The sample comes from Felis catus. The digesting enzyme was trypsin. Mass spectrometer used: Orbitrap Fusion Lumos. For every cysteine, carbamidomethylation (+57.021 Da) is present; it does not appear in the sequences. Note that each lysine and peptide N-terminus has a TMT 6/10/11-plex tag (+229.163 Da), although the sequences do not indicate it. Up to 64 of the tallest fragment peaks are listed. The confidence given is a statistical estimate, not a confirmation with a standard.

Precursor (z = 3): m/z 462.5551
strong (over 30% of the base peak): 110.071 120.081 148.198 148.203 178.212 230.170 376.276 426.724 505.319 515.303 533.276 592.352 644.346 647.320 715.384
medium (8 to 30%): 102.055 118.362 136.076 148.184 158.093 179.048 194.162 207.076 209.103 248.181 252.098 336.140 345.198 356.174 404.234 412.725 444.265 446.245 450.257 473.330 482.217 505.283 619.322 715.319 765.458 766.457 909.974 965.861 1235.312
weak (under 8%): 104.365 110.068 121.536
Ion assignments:
- 179.048: y1+ +C
- 336.140: y5++
- 345.198: b1+ +D
- 444.265: b2+ +V
- 515.303: b3+ +A
- 644.346: b4+ +E
- 715.384: b5+ +A
- 426.724: b6++ +H
- 356.174: internal AHF
- 102.055: Imm-E
- 110.071: Imm-H
- 120.081: Imm-F
- 230.170: intact tag
Call: DVAEAHFAHC (99%)
PTMs: only the fixed ones; Formula: C57[13C]4H89N16[15N]O18S; Mass error: +2.7 ppm; Bond coverage: 7 of 9; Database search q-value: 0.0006; Organism: Felis catus